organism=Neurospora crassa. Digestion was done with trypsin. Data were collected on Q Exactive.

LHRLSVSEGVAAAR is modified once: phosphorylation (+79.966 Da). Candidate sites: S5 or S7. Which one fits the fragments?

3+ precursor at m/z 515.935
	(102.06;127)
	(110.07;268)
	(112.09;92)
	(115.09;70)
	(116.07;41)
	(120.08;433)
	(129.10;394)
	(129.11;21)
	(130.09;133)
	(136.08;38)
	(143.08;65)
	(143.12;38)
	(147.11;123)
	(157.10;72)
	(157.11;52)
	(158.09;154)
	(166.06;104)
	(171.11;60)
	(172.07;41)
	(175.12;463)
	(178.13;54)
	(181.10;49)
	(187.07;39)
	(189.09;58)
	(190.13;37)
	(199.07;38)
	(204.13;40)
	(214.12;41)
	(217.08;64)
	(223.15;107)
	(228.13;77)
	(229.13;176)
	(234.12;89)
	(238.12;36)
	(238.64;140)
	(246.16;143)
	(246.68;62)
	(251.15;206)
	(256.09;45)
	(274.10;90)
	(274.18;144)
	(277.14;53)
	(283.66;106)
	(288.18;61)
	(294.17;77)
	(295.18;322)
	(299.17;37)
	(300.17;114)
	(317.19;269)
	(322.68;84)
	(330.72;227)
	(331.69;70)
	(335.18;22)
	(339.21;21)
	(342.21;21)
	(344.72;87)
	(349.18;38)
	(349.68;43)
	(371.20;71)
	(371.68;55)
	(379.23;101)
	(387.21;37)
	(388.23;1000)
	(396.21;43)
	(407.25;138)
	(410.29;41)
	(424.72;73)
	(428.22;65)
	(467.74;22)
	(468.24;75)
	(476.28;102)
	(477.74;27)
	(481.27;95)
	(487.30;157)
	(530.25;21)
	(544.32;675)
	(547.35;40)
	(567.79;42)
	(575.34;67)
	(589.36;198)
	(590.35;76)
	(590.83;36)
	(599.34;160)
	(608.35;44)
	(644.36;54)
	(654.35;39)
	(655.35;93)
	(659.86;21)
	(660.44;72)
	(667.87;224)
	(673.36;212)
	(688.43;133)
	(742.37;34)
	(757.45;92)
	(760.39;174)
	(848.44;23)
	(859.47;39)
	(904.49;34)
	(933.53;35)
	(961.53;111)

The modification is assigned to S5: LHRLS(+79.97)VSEGVAAAR. Looking at y8 at 760.39 and y9 at 859.47, the match is with S5, not with S7.

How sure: near certain
Assigned peaks: y1 at 175.12 | y2 at 246.16 | y3 at 317.19 | y4 at 388.23 | y5 at 487.30 | y6 at 544.32 | y7 at 673.36 | y8 at 760.39 | y9 at 859.47 | b2 at 251.15 | b3 at 407.25 | b3++ at 204.13 | b9++ at 530.25 | y1-H2O at 157.11 | y1-NH3 at 158.09 | y2-NH3 at 229.13 | y3-NH3 at 300.17 | y4-NH3 at 371.20 | y7-H2O at 655.35 | y12-H3PO4++ at 599.34 | y13-H3PO4++ at 667.87 | b5-H3PO4 at 589.36 | b5-H3PO4++ at 295.18 | b6-H3PO4 at 688.43 | b6-H3PO4++ at 344.72 | b7-H2O++ at 428.22 | b9-H3PO4 at 961.53 | b9-H3PO4++ at 481.27 | a2 at 223.15 | AA-CO internal at 115.09 | GV-CO internal at 129.10 | AA internal at 143.08 | VA-CO internal at 143.12 | GV internal at 157.10 | VA internal at 171.11 | EG internal at 187.07 | SE-CO internal at 189.09 | SE-H2O internal at 199.07 | AAA internal at 214.12 | SE internal at 217.08 | GVA internal at 228.13 | SEG-H2O internal at 256.09 | SEG internal at 274.10 | GVAA internal at 299.17 | E immonium at 102.06 | H immonium at 110.07 | R-NH3 immonium at 112.09 | R immonium at 129.11